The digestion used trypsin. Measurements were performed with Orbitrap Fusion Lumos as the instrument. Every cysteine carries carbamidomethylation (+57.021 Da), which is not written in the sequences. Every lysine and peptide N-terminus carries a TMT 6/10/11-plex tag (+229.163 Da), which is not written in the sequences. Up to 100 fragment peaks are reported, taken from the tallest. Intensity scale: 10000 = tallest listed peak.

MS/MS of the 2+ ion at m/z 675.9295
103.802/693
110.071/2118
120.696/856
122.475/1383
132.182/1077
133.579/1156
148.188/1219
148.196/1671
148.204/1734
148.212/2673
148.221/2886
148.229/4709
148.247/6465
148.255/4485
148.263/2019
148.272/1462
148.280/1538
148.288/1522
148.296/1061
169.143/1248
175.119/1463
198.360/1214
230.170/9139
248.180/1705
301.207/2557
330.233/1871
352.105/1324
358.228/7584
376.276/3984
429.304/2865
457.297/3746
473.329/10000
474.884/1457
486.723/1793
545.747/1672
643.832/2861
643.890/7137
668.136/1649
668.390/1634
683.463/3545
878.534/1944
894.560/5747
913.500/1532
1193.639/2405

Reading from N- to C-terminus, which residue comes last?
It is lysine (K).

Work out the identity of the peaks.
376.276: y1 +K, 473.329: y2 +P, 683.463: y4 +PL, 894.560: y6 +PN, 358.228: b1 +Q, 457.297: b2 +V, 668.390: b4 +PN, 878.534: b6 +PL, 330.233: a1, 429.304: a2, 230.170: cleaved tag

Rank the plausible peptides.
QVPNPLPK
Confidence: 0.98

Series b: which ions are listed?
b1, b2, b4 and b6.